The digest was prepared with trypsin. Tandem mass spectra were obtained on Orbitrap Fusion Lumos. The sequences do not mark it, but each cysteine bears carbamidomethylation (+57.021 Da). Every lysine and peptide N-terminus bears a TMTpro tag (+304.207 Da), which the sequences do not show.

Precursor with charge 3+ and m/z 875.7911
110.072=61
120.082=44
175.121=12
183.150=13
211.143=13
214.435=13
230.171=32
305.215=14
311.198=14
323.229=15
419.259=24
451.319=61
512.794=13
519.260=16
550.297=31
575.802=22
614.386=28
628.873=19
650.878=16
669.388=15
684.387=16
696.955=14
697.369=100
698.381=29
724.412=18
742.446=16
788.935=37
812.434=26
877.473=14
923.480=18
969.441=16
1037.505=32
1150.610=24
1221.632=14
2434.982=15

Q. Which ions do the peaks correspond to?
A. 451.319 (y1 +K), 614.386 (y2 +Y), 742.446 (y3 +Q), 419.259 (b1 +N), 550.297 (b2 +M), 697.369 (b3 +F), 923.480 (b5 +PE), 1037.505 (b6 +N), 1150.610 (b7 +L), 120.082 (Imm-F), 305.215 (whole tag)

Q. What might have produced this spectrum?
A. NMFPENLVQACFQQYK [very strong]

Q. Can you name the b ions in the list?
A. b1, b2, b3, b5, b6 and b7.

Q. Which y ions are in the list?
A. y1, y2 and y3.